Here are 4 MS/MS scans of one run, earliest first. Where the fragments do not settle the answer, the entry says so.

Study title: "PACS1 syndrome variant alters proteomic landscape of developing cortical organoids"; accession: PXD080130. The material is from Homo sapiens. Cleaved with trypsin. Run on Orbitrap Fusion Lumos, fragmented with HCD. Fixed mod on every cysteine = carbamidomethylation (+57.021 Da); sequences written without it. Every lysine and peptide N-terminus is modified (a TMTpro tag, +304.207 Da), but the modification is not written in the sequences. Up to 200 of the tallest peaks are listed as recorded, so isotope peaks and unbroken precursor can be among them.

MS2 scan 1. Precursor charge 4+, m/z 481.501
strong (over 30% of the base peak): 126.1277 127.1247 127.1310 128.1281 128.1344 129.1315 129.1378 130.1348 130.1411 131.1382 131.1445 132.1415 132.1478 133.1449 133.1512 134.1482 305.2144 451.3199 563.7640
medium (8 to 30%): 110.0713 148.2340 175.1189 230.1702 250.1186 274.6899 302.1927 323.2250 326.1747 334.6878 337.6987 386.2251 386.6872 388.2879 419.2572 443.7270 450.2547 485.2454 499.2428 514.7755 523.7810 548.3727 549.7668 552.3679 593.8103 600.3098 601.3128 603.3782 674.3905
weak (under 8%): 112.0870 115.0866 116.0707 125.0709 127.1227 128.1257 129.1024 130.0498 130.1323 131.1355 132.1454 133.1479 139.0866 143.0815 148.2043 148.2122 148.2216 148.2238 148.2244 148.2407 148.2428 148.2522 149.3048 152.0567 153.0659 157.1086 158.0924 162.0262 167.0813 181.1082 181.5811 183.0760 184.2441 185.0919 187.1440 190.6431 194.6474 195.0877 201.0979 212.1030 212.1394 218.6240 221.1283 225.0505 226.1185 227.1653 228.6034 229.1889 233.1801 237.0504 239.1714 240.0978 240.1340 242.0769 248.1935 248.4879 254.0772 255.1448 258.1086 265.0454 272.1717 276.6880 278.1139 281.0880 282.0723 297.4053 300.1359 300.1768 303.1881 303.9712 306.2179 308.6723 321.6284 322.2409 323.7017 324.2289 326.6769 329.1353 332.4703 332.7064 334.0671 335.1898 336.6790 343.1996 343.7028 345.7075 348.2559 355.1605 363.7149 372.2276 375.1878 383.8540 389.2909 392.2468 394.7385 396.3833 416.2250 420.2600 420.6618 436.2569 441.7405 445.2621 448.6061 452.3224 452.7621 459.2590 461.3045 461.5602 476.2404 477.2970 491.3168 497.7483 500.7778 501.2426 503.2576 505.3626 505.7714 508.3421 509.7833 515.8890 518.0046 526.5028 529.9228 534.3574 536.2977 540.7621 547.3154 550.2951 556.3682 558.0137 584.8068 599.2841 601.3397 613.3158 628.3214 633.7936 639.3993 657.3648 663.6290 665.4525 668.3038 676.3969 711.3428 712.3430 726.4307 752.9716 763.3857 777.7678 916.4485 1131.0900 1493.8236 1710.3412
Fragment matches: 451.3199 = y1 +K, 552.3679 = y2 +T, 276.6880 = y2++, 639.3993 = y3 +S, 726.4307 = y4 +S, 363.7149 = y4++, 392.2468 = b1 +S, 303.1881 = b3++ +GR, 386.6872 = b4++ +S[Phospho], 499.2428 = b6++ +PQ, 563.7640 = b7++ +E, 599.2841 = b8++ +A, 534.3574 = y2-H2O, 674.3905 = b4-H3PO4, 337.6987 = b4-H3PO4++, 386.2251 = b5-H3PO4++, 450.2547 = b6-H3PO4++, 514.7755 = b7-H3PO4++, 550.2951 = b8-H3PO4++, 593.8103 = b9-H3PO4++, 633.7936 = b9-H2O++, 355.1605 = PQE internal, 112.0870 = immonium R-NH3, 305.2144 = tag ion, 126.1277 = reporter ion, 127.1227 = reporter ion, 127.1247 = reporter ion, 127.1310 = reporter ion, 128.1257 = reporter ion, 128.1281 = reporter ion, 128.1344 = reporter ion, 129.1315 = reporter ion, 129.1378 = reporter ion, 130.1323 = reporter ion, 130.1348 = reporter ion, 130.1411 = reporter ion, 131.1355 = reporter ion, 131.1382 = reporter ion, 131.1445 = reporter ion, 132.1415 = reporter ion, 132.1454 = reporter ion, 132.1478 = reporter ion, 133.1449 = reporter ion, 133.1479 = reporter ion, 133.1512 = reporter ion, 134.1482 = reporter ion, 306.2179 = tag ion isotope, 452.3224 = y1 isotope
Interpretation: SGRS[Phospho]PQEASSTK
Match probability: 0.95
Protein's organism: Homo sapiens

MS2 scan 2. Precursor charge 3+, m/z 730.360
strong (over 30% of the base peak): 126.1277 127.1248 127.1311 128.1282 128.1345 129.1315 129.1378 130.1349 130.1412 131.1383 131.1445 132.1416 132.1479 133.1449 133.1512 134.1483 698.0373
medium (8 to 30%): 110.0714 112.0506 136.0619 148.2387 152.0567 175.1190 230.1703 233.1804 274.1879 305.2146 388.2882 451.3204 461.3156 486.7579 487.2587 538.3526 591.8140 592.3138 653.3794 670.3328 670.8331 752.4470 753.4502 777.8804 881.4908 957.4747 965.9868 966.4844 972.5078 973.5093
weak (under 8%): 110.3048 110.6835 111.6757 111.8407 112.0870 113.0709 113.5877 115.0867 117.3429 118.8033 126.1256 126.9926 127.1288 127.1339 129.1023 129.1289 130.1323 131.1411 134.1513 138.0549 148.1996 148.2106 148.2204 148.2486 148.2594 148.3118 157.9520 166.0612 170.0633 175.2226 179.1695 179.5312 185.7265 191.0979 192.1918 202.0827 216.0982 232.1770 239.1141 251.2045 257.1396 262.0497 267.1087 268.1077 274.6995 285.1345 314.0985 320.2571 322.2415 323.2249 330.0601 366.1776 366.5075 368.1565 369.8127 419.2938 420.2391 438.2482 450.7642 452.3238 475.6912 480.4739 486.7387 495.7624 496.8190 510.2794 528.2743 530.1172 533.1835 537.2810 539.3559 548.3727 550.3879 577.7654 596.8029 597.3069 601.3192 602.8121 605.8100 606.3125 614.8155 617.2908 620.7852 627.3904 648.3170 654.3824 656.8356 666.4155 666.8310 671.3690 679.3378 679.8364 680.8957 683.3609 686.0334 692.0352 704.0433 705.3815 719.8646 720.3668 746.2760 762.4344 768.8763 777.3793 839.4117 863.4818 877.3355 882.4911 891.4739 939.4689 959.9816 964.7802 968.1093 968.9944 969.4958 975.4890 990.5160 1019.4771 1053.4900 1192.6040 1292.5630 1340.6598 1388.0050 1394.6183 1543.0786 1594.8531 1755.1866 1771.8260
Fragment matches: 451.3204 = y1 +K, 538.3526 = y2 +S, 653.3794 = y3 +D, 752.4470 = y4 +V, 881.4908 = y5 +E, 461.3156 = b1 +R, 438.2482 = b5++, 990.5160 = b6 +D, 495.7624 = b6++, 863.4818 = y5-H2O, 627.3904 = b3-H2O, 972.5078 = b6-H2O, 486.7579 = b6-H2O++, 537.2810 = b7-H3PO4++, 605.8100 = b8-H3PO4++, 670.3328 = b9-H3PO4++, 719.8646 = b10-H3PO4++, 777.3793 = b11-H3PO4++, 366.1776 = HEV internal, 110.0714 = immonium H, 112.0870 = immonium R-NH3, 305.2146 = tag ion, 126.1256 = reporter ion, 126.1277 = reporter ion, 127.1248 = reporter ion, 127.1288 = reporter ion, 127.1311 = reporter ion, 127.1339 = reporter ion, 128.1282 = reporter ion, 128.1345 = reporter ion, 129.1289 = reporter ion, 129.1315 = reporter ion, 129.1378 = reporter ion, 130.1323 = reporter ion, 130.1349 = reporter ion, 130.1412 = reporter ion, 131.1383 = reporter ion, 131.1411 = reporter ion, 131.1445 = reporter ion, 132.1416 = reporter ion, 132.1479 = reporter ion, 133.1449 = reporter ion, 133.1512 = reporter ion, 134.1483 = reporter ion, 134.1513 = reporter ion, 452.3238 = y1 isotope, 539.3559 = y2 isotope, 606.3125 = b8-H3PO4++ isotope, 654.3824 = y3 isotope, 720.3668 = b10-H3PO4++ isotope, 753.4502 = y4 isotope, 882.4911 = y5 isotope, 973.5093 = b6-H2O isotope
Interpretation: RPSTEDT[Phospho]HEVDSK
Match probability: 0.90
Alternative assignments: RPS[Phospho]TEDTHEVDSK - 0.05
Protein's organism: Homo sapiens

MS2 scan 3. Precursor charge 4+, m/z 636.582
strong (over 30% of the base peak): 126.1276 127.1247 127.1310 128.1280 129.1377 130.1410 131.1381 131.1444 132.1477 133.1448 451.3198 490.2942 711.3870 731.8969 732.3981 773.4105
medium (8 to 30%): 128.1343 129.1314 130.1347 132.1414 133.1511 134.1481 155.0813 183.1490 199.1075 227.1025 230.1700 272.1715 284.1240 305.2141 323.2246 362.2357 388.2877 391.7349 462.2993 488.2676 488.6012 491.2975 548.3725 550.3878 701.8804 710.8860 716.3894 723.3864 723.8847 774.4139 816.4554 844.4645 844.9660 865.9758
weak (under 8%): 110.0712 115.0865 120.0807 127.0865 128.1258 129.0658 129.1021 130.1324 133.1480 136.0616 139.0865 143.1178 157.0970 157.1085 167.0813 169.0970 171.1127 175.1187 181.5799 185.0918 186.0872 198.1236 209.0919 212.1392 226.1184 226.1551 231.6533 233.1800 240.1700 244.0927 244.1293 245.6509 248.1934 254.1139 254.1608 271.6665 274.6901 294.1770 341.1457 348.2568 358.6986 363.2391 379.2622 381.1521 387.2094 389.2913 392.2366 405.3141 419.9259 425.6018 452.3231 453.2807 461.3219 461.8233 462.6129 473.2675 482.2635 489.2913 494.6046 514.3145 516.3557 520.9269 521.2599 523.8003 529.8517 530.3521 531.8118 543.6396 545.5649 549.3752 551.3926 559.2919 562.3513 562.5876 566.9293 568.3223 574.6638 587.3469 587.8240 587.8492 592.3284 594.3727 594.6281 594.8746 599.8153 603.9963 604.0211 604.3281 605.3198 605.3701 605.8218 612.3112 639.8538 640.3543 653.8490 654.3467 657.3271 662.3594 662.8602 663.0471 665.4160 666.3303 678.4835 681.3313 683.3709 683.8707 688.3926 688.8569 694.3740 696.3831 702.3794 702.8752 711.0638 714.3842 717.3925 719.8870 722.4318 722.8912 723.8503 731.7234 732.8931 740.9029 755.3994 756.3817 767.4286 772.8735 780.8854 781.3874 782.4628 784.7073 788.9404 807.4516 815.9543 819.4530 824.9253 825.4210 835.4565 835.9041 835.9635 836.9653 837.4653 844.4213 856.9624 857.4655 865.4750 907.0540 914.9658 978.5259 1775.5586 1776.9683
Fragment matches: 175.1187 = y1 +R, 272.1715 = y2 +P, 782.4628 = y7, 391.7349 = y7++, 780.8854 = y14++, 520.9269 = y14+++, 362.2357 = b1 +G, 490.2942 = b2 +Q, 587.3469 = b3 +P, 716.3894 = b4 +E, 773.4105 = b5 +G, 157.1085 = y1-H2O, 254.1608 = y2-H2O, 639.8538 = y12-H3PO4++, 683.3709 = y13-H3PO4++, 723.8503 = y13-NH3++, 731.8969 = y14-H3PO4++, 836.9653 = y16-H3PO4++, 865.4750 = y17-H3PO4++, 978.5259 = y19-H3PO4++, 473.2675 = b2-NH3, 755.3994 = b5-H2O, 756.3817 = b5-NH3, 462.2993 = a2, 688.3926 = a4, 284.1240 = PEG internal, 482.2635 = PLPSS internal, 612.3112 = PSSSPR internal, 305.2141 = tag ion, 126.1276 = reporter ion, 127.1247 = reporter ion, 127.1310 = reporter ion, 128.1258 = reporter ion, 128.1280 = reporter ion, 128.1343 = reporter ion, 129.1314 = reporter ion, 129.1377 = reporter ion, 130.1324 = reporter ion, 130.1347 = reporter ion, 130.1410 = reporter ion, 131.1381 = reporter ion, 131.1444 = reporter ion, 132.1414 = reporter ion, 132.1477 = reporter ion, 133.1448 = reporter ion, 133.1480 = reporter ion, 133.1511 = reporter ion, 134.1481 = reporter ion, 363.2391 = b1 isotope, 392.2366 = y7++ isotope, 491.2975 = b2 isotope, 640.3543 = y12-H3PO4++ isotope, 683.8707 = y13-H3PO4++ isotope, 717.3925 = b4 isotope, 732.3981 = y14-H3PO4++ isotope, 732.8931 = y14-H3PO4++ 2nd isotope, 774.4139 = b5 isotope, 781.3874 = y14++ isotope, 837.4653 = y16-H3PO4++ isotope
Interpretation: GQPEGPLPSSSPRS[Phospho]PSGLRPR
Match probability: 0.60
Alternative assignments: GQPEGPLPSSS[Phospho]PRSPSGLRPR - 0.20; GQPEGPLPSS[Phospho]SPRSPSGLRPR - 0.15
Protein's organism: Homo sapiens

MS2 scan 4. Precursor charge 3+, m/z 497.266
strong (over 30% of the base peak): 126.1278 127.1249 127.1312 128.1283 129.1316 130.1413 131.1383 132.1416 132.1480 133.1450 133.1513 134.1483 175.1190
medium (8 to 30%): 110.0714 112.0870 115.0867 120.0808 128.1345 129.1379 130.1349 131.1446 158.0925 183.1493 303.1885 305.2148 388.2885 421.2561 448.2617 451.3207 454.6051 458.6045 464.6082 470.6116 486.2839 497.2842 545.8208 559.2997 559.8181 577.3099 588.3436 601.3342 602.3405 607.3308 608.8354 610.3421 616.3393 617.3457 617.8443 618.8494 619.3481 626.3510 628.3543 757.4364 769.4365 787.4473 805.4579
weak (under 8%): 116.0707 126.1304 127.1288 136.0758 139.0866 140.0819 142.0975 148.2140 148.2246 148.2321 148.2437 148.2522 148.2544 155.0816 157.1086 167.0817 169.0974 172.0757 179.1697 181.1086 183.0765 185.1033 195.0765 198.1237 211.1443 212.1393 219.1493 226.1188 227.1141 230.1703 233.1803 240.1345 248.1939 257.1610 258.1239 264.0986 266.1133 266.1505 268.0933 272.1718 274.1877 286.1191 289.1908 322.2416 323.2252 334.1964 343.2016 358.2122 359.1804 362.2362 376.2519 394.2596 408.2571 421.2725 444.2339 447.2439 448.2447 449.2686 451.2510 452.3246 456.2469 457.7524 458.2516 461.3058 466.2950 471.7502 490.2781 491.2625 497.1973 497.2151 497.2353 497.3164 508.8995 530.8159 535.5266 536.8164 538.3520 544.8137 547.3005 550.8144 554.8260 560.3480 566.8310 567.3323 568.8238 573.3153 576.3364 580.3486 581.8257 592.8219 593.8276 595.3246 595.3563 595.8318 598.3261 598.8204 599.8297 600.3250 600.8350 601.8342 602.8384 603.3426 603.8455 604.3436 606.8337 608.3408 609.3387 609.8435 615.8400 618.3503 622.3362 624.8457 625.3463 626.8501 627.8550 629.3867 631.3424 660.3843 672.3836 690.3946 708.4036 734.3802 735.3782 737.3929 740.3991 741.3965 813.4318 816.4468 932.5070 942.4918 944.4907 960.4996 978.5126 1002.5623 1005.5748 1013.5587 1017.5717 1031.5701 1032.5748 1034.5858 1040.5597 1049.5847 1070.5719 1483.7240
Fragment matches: 175.1190 = y1 +R, 274.1877 = y2 +V, 421.2561 = y3 +F, 362.2362 = b1 +G, 303.1885 = b3++ +SR, 408.2571 = b5++ +PL, 157.1086 = y1-H2O, 158.0925 = y1-NH3, 257.1610 = y2-NH3, 490.2781 = y4-H3PO4, 286.1191 = y4-NH3++, 577.3099 = y5-H3PO4, 690.3946 = y6-H3PO4, 787.4473 = y7-H3PO4, 588.3436 = b3-NH3, 343.2016 = b4-NH3++, 486.2839 = b7-H3PO4++, 559.8181 = b8-H3PO4++, 421.2725 = a2, 464.6082 = precursor-H3PO4+++, 491.2625 = precursor-H2O+++, 112.0870 = immonium R-NH3, 120.0808 = immonium F, 305.2148 = tag ion, 126.1278 = reporter ion, 126.1304 = reporter ion, 127.1249 = reporter ion, 127.1288 = reporter ion, 127.1312 = reporter ion, 128.1283 = reporter ion, 128.1345 = reporter ion, 129.1316 = reporter ion, 129.1379 = reporter ion, 130.1349 = reporter ion, 130.1413 = reporter ion, 131.1383 = reporter ion, 131.1446 = reporter ion, 132.1416 = reporter ion, 132.1480 = reporter ion, 133.1450 = reporter ion, 133.1513 = reporter ion, 134.1483 = reporter ion
Interpretation: GSRPLSS[Phospho]FVR
Match probability: 0.90
Alternative assignments: GSRPLS[Phospho]SFVR - 0.05
Protein's organism: Homo sapiens